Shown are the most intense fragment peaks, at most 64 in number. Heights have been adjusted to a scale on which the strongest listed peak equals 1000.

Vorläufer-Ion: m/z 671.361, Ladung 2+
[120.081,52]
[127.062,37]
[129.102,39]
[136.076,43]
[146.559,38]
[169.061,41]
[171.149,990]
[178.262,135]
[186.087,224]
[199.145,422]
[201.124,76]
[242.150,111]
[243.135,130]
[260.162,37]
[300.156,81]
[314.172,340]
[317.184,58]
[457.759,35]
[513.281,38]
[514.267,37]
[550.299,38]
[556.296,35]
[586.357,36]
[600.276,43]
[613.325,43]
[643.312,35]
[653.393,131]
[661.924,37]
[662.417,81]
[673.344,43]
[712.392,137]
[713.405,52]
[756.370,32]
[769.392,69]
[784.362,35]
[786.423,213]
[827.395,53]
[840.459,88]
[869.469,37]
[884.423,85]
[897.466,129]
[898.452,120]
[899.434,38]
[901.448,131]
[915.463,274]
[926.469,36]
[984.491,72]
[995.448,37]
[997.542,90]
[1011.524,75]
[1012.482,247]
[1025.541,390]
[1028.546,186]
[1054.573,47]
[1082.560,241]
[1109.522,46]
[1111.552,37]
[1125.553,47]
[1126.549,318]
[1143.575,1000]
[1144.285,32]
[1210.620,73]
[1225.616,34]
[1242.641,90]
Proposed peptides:
  VVDLERQGQGQL - 99%
Formula: C56H96N18O20
Backbone bonds with an ion: 11 of 11
Protein: DNA damage-binding protein 1 (DDB1, Q16531)
Interpreted peaks: 171.149 = a2, 186.087 = internal-QG, 199.145 = b2, 242.150 = y2-H2O, 243.135 = y2-NH3, 260.162 = y2, 300.156 = y3-NH3, 314.172 = b3, 317.184 = y3, 513.281 = b9++, 556.296 = b5, 712.392 = b6, 769.392 = y7-NH3, 786.423 = y7, 840.459 = b7, 897.466 = b8, 898.452 = y8-NH3, 915.463 = y8, 997.542 = a9, 1011.524 = y9-NH3, 1025.541 = b9, 1028.546 = y9, 1054.573 = a10, 1082.560 = b10, 1125.553 = y10-H2O, 1126.549 = y10-NH3, 1143.575 = y10, 1210.620 = b11, 1225.616 = y11-NH3, 1242.641 = y11

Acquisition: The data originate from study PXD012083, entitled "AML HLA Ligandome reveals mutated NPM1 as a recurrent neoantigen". Species of origin: Homo sapiens. Sample details: clinical group: acute myeloid leukemia; extract: HLA-bound peptides (immunoprecipitation). The peptides under study were measured in the absence of a protease digestion step. Fragmentation by HCD.